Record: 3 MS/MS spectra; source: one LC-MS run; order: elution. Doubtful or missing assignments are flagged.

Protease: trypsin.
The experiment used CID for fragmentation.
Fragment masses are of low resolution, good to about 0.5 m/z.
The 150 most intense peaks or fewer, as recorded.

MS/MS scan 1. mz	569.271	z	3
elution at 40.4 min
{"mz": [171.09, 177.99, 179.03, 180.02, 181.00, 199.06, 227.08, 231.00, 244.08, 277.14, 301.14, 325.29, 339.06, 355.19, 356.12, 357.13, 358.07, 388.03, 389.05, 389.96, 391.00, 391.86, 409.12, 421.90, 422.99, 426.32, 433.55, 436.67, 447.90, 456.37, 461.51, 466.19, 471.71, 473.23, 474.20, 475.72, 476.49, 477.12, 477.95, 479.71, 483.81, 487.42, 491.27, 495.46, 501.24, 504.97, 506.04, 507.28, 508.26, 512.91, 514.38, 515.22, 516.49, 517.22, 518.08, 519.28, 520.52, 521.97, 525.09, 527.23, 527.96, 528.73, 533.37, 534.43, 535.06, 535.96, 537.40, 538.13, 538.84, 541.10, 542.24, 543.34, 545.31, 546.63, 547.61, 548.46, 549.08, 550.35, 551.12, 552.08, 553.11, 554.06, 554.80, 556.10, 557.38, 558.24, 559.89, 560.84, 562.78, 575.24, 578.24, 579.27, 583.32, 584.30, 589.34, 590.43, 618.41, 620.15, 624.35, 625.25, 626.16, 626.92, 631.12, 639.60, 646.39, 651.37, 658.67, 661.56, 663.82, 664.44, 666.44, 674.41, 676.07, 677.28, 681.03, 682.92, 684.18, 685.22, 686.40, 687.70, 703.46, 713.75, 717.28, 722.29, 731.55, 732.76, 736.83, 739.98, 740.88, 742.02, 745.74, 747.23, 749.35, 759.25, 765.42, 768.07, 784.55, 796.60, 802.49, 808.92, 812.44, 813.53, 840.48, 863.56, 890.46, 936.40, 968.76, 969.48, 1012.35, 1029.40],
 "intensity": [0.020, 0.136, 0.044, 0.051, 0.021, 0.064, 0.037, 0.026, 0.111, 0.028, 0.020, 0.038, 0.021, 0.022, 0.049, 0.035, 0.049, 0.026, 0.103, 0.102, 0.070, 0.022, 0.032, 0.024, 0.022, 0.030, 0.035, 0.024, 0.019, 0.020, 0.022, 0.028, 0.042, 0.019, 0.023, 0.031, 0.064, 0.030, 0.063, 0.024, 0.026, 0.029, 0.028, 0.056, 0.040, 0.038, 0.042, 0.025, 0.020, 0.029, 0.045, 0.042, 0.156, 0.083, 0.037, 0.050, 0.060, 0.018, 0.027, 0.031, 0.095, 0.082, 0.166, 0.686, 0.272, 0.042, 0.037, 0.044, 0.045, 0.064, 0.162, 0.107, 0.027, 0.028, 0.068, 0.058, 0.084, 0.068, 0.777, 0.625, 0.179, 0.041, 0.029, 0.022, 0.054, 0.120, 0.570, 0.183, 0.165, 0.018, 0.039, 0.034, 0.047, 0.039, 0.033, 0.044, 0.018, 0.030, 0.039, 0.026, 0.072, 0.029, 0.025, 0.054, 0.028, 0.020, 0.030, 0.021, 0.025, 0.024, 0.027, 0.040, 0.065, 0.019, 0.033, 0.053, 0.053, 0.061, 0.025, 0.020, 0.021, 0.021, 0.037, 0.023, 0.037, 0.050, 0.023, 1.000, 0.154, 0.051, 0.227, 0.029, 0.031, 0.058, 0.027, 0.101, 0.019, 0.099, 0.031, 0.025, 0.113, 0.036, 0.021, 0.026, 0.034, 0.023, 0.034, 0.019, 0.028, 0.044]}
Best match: no peptide assigned

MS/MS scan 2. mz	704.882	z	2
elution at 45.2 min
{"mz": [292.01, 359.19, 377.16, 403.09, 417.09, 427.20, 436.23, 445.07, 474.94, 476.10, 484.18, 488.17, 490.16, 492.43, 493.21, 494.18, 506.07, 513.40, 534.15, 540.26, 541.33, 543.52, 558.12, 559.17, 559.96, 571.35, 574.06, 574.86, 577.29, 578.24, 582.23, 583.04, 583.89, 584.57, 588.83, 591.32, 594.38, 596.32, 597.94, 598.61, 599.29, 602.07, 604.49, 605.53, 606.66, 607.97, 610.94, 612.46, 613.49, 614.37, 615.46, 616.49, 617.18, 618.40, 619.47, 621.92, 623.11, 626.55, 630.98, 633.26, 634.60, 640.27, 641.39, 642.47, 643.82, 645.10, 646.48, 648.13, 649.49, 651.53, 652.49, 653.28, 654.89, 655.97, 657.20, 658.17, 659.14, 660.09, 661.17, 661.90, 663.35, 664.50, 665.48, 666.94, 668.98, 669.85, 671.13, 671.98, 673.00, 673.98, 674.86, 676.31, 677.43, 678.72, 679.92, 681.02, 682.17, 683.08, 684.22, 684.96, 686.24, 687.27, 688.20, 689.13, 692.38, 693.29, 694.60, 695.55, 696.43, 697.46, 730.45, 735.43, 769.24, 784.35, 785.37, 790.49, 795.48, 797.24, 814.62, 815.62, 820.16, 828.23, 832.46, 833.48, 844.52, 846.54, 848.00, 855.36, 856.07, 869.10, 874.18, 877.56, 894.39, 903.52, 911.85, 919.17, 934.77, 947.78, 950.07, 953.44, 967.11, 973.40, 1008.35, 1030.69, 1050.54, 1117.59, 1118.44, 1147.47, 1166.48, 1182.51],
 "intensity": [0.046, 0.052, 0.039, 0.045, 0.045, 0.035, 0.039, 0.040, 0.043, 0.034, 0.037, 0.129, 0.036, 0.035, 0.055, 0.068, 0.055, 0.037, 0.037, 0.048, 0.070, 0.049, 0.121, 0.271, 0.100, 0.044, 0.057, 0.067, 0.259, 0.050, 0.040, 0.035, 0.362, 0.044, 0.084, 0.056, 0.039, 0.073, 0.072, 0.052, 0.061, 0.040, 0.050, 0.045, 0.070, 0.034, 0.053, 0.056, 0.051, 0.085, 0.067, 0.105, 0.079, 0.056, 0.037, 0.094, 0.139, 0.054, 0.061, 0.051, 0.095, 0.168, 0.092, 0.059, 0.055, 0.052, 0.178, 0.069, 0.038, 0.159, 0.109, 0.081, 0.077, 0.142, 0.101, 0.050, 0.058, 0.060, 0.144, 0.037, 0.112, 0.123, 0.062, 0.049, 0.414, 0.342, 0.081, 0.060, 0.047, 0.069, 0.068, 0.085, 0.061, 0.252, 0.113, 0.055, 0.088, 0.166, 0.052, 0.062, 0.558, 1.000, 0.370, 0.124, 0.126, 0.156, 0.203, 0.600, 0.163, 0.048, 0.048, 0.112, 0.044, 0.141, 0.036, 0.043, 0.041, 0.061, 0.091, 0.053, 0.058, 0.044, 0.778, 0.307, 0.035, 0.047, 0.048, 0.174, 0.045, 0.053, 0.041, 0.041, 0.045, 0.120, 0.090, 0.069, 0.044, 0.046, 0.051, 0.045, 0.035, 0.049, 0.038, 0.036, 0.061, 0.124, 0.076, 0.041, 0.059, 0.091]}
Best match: no reliable match

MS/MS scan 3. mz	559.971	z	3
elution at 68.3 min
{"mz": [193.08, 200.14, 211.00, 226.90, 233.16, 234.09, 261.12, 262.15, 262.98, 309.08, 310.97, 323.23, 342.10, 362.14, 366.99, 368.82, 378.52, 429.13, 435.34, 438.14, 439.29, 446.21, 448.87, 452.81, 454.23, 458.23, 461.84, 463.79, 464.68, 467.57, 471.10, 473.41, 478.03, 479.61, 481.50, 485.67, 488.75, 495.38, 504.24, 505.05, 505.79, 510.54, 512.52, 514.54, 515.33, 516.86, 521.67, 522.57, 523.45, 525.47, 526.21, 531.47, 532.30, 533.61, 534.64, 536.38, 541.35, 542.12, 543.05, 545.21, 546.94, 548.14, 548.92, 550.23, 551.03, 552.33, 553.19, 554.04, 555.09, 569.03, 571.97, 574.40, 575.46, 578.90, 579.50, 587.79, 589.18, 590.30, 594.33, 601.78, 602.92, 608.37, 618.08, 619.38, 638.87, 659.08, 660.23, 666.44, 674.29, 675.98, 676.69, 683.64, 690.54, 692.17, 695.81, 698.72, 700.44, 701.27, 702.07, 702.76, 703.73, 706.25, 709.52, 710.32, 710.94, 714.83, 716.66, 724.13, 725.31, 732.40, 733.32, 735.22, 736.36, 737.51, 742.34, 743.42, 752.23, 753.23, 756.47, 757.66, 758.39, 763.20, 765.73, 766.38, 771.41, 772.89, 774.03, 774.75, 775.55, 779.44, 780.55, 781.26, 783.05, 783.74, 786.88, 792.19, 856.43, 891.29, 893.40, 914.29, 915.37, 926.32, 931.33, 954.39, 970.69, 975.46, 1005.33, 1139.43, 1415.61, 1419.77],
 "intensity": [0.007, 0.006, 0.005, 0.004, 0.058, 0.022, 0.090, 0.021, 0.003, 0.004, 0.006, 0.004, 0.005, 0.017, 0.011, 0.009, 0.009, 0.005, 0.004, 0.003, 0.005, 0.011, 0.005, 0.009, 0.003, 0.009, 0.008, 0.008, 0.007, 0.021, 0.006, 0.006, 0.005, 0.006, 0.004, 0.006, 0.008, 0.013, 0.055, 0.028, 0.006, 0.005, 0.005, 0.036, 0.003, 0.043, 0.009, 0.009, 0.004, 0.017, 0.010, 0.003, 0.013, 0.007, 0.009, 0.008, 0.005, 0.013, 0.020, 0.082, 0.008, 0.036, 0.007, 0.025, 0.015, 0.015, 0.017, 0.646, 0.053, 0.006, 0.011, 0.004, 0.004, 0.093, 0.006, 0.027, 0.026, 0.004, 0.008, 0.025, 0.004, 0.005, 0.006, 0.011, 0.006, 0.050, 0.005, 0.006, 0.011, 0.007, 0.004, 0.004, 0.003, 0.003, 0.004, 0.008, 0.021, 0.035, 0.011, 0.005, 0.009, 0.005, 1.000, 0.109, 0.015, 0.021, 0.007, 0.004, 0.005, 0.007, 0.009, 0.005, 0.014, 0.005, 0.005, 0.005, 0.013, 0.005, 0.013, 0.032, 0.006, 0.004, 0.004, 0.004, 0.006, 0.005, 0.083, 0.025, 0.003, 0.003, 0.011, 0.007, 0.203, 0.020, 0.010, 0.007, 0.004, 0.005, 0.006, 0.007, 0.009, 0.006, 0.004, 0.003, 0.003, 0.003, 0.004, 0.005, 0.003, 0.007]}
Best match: IFTNLYGLHDPFLK
Probability: 0.98
Mods: none | Share of listed intensity explained: 64%
Labelled peaks: 504.24 -> y4, 545.21 -> y9^2, 601.78 -> y10^2, 659.08 -> y11^2, 709.52 -> y12^2, 783.05 -> y13^2, 261.12 -> b2, 589.18 -> b5, 587.79 -> b10^2, 700.44 -> y12-H2O^2, 774.03 -> y13-H2O^2, 578.90 -> b10-H2O^2, 233.16 -> a2, 554.04 -> precursor-H2O^3, 590.30 -> b5 isotope